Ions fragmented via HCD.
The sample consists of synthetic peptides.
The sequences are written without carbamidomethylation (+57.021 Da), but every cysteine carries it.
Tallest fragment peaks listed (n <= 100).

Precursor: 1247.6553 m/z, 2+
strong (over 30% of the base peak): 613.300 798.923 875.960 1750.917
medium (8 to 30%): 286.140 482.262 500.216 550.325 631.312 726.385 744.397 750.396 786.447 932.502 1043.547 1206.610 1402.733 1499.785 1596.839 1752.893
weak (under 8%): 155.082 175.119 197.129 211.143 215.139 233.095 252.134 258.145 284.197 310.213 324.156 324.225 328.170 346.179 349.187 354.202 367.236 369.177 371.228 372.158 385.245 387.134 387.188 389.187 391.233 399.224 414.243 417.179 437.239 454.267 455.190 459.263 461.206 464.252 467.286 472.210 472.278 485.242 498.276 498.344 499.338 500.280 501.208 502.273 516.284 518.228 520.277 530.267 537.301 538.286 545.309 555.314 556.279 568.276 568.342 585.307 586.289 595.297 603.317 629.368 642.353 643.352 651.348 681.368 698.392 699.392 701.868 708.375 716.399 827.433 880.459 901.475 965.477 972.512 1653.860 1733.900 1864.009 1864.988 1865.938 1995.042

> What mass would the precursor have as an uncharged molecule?
2493.296 Da, obtained as 2 × (m/z − 1.00728).

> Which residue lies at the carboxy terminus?
Arginine [R].

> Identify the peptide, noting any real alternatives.
DGLLTMLPGPPPVYAADSNSPLLR
Confidence: 0.99

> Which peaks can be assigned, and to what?
175.12  y1
498.34  y4
786.45  y7
901.48  y8
972.51  y9
1043.55  y10
1206.61  y11
1402.73  y13
701.87  y13++
1499.79  y14
750.40  y14++
1596.84  y15
798.92  y15++
1653.86  y16
827.43  y16++
1750.92  y17
875.96  y17++
1864.01  y18
932.50  y18++
1995.04  y19
286.14  b3
399.22  b4
631.31  b6
744.40  b7
568.34  y5-NH3
1733.90  y17-NH3
482.26  b5-H2O
613.30  b6-H2O
726.39  b7-H2O
880.46  b9-H2O
258.15  a3
371.23  a4
603.32  a6
716.40  a7
155.08  PG internal
197.13  PV internal
211.14  LP internal
215.14  LT internal
233.10  TM internal
252.13  PGP internal
284.20  GLL internal
324.23  PLL internal
328.17  LTM-H2O internal
346.18  LTM internal
349.19  PGPP internal
385.25  GLLT internal
391.23  PPPV internal
459.26  LLTM internal
545.31  PGPPPV internal

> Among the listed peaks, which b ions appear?
b3, b4, b6 and b7.

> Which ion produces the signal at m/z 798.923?
Ion: y15++. m/z: 798.923. Corresponds to the last 15 residues (PPPVYAADSNSPLLR), charge 2+.

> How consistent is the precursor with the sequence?
Calculated m/z 1247.6541 implies an error of +0.9 ppm.